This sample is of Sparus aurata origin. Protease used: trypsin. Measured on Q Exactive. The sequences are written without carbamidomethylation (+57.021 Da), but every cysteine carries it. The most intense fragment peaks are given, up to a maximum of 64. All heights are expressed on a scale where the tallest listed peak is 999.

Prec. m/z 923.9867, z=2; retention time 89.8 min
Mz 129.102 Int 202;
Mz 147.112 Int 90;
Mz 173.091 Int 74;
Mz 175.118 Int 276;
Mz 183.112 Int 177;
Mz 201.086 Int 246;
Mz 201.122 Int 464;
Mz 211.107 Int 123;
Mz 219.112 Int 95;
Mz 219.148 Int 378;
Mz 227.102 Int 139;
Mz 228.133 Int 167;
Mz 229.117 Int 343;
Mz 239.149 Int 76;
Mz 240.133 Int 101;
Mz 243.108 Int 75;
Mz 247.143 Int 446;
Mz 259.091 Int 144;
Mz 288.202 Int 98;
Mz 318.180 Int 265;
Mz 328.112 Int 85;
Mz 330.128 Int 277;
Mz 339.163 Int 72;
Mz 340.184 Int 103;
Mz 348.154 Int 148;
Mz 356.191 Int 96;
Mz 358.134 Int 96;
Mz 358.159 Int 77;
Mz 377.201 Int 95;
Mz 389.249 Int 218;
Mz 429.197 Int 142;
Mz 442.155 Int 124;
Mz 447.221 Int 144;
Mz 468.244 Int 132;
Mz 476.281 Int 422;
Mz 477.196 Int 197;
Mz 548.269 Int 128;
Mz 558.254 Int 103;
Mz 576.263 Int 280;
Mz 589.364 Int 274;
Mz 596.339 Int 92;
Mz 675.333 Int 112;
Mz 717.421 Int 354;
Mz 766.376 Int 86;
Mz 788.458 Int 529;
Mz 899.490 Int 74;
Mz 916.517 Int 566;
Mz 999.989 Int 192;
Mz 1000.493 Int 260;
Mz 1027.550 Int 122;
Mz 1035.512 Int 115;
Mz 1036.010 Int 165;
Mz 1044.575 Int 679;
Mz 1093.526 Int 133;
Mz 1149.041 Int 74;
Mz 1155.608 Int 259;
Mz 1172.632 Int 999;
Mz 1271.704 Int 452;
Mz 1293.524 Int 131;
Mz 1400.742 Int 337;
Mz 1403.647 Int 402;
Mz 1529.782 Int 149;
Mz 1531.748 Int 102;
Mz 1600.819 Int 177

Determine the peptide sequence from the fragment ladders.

The precursor's neutral mass is 1845.959 Da, given m/z 923.9867 and charge 2+.

y series from the C-terminal end, starting value H2O + H+ (19.018):
y1 175.118: +156.100 = R
y2 288.202: +113.084 = L/I
y3 389.249: +101.047 = T
y4 476.281: +87.032 = S
y5 589.364: +113.083 = L/I
y6 717.421: +128.057 = Q
y7 788.458: +71.037 = A
y8 916.517: +128.059 = Q
y9 1044.575: +128.058 = Q
y10 1172.632: +128.057 = Q
y11 1271.704: +99.072 = V
y12 1400.742: +129.038 = E
y13 1529.782: +129.040 = E
y14 1600.819: +71.037 = A
MH+ - last y ion: 246.15 = a gap that may be F + V (this step gives no order)

Start at 1.007 (a proton) and follow the b series from the N-terminus:
b2 247.143: +246.136 = a gap that may be F + V (this step gives no order)
b3 318.180: +71.037 = A
b4 447.221: +129.041 = E
b5 576.263: +129.042 = E
b6 675.333: +99.070 = V

Combined: {246.136}AEEVQQQAQLSTLR. These steps give only the mass of each gap. Read L as L or I.

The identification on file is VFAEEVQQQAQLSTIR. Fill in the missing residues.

VF accounts for the 246.136 gap (calc. 246.137).
Calculated mass 1845.958 Da; observed 1845.959 Da.

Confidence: 0.99
Labelled peaks:
1172.632,y10
1044.575,y9
916.517,y8
788.458,y7
201.122,internal LS
1271.704,y11
247.143,b2
476.281,y4
219.148,a2
717.421,y6
229.117,internal EV
1400.742,y12
576.263,b5
330.128,internal AEE
175.118,y1
589.364,y5
318.180,b3
1155.608,y10-NH3
201.086,internal AE
389.249,y3
477.196,internal FAEE
183.112,internal LS-H2O
1600.819,y14
228.133,internal VQ
1529.782,y13
348.154,internal FAE
447.221,b4
259.091,internal EE
429.197,internal AEEV
548.269,a5
211.107,internal EV-H2O
1027.550,y9-NH3
675.333,b6
558.254,b5-H2O
288.202,y2
356.191,internal VQQ
219.112,internal FA
358.159,internal EEV
899.490,y8-NH3
173.091,internal AE-CO